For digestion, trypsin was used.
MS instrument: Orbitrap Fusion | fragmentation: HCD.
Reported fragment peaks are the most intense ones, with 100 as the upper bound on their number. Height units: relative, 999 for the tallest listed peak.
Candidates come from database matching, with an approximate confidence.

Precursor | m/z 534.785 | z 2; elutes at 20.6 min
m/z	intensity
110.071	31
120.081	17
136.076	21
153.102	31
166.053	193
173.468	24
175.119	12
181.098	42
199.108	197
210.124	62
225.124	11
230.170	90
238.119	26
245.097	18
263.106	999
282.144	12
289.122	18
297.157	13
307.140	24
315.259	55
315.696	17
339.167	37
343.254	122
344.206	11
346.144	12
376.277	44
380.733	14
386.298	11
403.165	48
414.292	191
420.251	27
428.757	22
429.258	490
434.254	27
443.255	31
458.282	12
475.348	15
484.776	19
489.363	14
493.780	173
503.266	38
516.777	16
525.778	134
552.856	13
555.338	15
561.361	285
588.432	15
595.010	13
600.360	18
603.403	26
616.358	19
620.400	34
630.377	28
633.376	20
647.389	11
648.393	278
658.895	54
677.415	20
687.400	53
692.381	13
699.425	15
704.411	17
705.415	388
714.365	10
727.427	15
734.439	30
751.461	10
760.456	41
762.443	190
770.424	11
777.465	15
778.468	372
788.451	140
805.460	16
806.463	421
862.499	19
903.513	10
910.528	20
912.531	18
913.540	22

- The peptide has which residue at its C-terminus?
  That is methionine (M).

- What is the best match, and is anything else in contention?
  (+229.16)-IAFSGTPM(+15.99) (0.99)

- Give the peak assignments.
  y1 166.053
y2 263.106
b1 343.254
b2 414.292
b3 561.361
b4 648.393
b5 705.415
b6 806.463
b7 903.513
y2-CH4SO 199.108
y2-H2O 245.097
y3-H2O 346.144
y4-H2O 403.165
b4-H2O 630.377
b5-H2O 687.400
b6-H2O 788.451
a1 315.259
a2 386.298
a4 620.400
a5 677.415
a6 778.468
precursor-H2O 2+ 525.778
F immonium 120.081
whole tag 230.170

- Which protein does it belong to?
  FAS1 domain-containing protein (CHLRE_09g394200v5, A0A2K3DDA0), residues 1332 to 1339; the same sequence is also encoded elsewhere (other genes: 1).